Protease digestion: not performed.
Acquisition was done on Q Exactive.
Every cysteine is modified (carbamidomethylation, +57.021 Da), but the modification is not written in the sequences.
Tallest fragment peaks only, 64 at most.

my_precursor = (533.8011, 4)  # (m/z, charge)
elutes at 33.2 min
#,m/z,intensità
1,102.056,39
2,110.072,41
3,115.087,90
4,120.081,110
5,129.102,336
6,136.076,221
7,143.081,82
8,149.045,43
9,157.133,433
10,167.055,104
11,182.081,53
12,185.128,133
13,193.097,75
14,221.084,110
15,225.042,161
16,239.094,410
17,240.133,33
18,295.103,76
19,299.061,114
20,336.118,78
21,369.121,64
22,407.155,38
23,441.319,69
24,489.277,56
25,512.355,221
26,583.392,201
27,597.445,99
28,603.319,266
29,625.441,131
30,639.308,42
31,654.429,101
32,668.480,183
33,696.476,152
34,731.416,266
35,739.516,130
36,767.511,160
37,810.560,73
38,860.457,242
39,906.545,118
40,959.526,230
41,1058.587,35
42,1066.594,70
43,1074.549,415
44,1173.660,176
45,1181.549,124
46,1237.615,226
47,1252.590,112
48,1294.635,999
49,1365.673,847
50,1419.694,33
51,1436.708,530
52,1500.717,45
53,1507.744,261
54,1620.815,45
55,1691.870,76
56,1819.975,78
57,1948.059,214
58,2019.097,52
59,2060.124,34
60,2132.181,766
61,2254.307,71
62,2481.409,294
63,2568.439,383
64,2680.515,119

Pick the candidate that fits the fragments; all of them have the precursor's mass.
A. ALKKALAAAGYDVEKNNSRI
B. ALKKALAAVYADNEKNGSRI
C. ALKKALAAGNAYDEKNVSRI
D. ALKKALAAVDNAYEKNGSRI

A
Ion matches (b and y): 21 for A, 13 for B, 13 for C and 13 for D.

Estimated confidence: 0.99
Ion assignments:
| m/z | ion |
|---|---|
| 1294.635 | y11 |
| 1365.673 | y12 |
| 2132.181 | p |
| 1436.708 | y13 |
| 157.133 | a2 |
| 1074.549 | y9 |
| 603.319 | y5 |
| 731.416 | y6 |
| 1507.744 | y14 |
| 860.457 | y7 |
| 959.526 | y8 |
| 1237.615 | y10 |
| 512.355 | b5 |
| 136.076 | Imm-Y |
| 1948.059 | y18 |
| 668.480 | a7 |
| 1173.660 | b12 |
| 767.511 | b8 |
| 696.476 | b7 |
| 185.128 | b2 |
| 625.441 | b6 |
| 739.516 | a8 |
| 597.445 | a6 |
| 115.087 | int(AA-CO) |
| 143.081 | int(AA) |
| 1819.975 | y17 |
| 336.118 | int(GYD) |
| 1691.870 | y16 |
| 1066.594 | p 2+ |
| 441.319 | b4 |
| 489.277 | y4 |
| 639.308 | y11-NH3 2+ |
| 102.056 | Imm-E |
| 407.155 | int(AGYD) |
| 1419.694 | y13-NH3 |